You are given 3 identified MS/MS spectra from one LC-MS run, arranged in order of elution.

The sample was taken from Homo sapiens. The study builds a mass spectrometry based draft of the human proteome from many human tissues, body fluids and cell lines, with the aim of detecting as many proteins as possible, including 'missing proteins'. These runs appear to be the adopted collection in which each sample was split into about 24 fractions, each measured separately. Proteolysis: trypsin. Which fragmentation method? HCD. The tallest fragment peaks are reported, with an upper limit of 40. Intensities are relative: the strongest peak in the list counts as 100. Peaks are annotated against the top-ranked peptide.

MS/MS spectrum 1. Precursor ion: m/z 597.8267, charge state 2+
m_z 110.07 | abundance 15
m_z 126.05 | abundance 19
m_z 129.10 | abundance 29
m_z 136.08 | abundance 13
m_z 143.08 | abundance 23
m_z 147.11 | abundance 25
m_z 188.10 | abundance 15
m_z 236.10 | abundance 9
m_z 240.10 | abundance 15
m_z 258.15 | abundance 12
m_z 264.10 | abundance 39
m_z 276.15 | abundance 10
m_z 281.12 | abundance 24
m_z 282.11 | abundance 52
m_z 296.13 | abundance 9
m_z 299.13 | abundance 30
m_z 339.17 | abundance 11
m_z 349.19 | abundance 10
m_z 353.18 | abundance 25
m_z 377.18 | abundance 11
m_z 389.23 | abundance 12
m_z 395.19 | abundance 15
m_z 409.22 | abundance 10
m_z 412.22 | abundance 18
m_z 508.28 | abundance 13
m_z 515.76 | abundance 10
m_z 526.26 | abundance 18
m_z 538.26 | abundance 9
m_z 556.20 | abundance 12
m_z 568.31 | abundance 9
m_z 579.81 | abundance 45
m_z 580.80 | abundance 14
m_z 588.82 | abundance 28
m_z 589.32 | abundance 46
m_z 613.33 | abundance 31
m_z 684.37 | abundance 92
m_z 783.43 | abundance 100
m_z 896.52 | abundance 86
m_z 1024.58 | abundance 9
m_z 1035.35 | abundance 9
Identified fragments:
147.11 → y1 +K
276.15 → y2 +E
389.23 → y3 +L
613.33 → y5 +SH
684.37 → y6 +A
783.43 → y7 +V
896.52 → y8 +L
1024.58 → y9 +Q
299.13 → b2 +[+42.0106]-QQ
412.22 → b3 +L
129.10 → y1-H2O
258.15 → y2-H2O
508.28 → y4-H2O
281.12 → b2-H2O
282.11 → b2-NH3
395.19 → b3-NH3
515.76 → b9-H2O^2
143.08 → a1
588.82 → precursor-H2O^2
589.32 → precursor-NH3^2
296.13 → internal ASH
110.07 → imm H
First choice: [+42.0106]-QQLVASHLEK
Reliability: 0.99

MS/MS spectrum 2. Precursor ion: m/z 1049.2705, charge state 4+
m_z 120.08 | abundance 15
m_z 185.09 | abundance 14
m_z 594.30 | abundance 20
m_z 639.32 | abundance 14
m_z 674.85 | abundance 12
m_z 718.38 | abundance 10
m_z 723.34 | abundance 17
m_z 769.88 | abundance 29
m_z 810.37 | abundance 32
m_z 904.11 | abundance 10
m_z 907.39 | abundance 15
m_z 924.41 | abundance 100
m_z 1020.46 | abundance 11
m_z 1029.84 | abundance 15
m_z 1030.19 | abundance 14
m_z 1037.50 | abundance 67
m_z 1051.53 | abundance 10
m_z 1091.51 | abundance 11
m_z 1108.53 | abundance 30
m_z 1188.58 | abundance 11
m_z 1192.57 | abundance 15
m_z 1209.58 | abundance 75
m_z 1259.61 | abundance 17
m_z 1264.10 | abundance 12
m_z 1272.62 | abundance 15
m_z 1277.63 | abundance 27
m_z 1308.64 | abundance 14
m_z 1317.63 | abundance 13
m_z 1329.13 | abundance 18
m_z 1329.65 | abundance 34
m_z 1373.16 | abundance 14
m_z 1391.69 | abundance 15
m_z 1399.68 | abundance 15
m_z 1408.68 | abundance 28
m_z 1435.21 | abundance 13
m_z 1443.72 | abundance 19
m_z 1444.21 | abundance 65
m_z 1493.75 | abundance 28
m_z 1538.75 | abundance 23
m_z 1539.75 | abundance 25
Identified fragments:
594.30 → y5
723.34 → y6 +E
810.37 → y7 +S
924.41 → y8 +N
1037.50 → y9 +L
1108.53 → y10 +A
1209.58 → y11 +T
1308.64 → y12 +V
185.09 → b2 +[+42.0106]-AA
718.38 → b7
1391.69 → b13
1538.75 → b14 +F
769.88 → b14^2
1272.62 → b23^2
1443.72 → b27^2
907.39 → y8-NH3
1020.46 → y9-NH3
1091.51 → y10-NH3
1264.10 → b23-NH3^2
1399.68 → b26-NH3^2
120.08 → imm F
1539.75 → b14 13C
First choice: [+42.0106]-AALPSHVVTMLDNFPTNLHPMSQLSAAVTALNSESNFAR
Reliability: 0.90

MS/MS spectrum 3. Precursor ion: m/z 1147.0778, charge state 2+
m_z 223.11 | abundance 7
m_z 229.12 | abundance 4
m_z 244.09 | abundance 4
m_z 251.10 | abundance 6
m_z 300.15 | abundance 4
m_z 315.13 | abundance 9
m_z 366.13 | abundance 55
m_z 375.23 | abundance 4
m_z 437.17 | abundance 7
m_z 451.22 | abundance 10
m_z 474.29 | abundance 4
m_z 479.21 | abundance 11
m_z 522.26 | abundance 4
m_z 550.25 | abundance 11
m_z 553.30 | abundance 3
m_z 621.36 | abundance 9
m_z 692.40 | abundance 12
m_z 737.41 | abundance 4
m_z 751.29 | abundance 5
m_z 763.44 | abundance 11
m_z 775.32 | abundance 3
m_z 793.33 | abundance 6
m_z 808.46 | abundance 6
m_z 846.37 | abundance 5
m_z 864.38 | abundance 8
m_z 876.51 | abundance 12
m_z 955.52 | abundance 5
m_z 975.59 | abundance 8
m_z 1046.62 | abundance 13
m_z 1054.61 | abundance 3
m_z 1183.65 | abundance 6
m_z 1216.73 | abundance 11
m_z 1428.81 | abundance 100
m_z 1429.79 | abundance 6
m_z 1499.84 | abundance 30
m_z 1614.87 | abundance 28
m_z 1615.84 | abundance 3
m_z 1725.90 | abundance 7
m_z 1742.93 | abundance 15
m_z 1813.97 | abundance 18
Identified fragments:
375.23 → y3 +EVK
474.29 → y4 +V
621.36 → y5 +F
692.40 → y6 +A
763.44 → y7 +A
876.51 → y8 +L
975.59 → y9 +V
1046.62 → y10 +A
1216.73 → y12 +GL
1428.81 → y14 +PD
1499.84 → y15 +A
1614.87 → y16 +D
1742.93 → y17 +Q
1813.97 → y18 +A
251.10 → b2 +SY
366.13 → b3 +D
479.21 → b4 +I
550.25 → b5 +A
793.33 → b7 +QD
864.38 → b8 +A
1725.90 → y17-NH3
955.52 → y19-NH3^2
775.32 → b7-H2O
846.37 → b8-H2O
223.11 → a2
451.22 → a4
522.26 → a5
229.12 → internal DI
244.09 → internal QD
300.15 → internal DIA
315.13 → internal AQD
553.30 → internal PDGLAV
First choice: SYDIAQDAPDGLAVLAAFVEVK with an M+1 precursor
Reliability: 0.90